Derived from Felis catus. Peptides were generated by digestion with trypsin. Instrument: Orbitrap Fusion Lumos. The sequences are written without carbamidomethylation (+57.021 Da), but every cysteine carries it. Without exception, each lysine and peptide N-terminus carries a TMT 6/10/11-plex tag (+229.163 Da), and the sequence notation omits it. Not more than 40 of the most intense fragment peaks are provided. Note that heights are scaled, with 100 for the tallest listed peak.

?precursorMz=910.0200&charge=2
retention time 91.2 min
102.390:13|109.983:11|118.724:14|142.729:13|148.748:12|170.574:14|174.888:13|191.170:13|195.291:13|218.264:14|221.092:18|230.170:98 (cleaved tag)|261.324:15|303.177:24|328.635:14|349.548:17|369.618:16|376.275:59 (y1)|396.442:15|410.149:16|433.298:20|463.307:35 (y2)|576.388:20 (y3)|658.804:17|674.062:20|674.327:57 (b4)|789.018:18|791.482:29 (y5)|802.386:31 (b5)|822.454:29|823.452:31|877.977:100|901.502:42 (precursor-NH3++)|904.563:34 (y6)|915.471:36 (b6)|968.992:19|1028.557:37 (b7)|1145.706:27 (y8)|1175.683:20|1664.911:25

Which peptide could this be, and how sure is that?
SNQDQILTNLSK - confident, 99%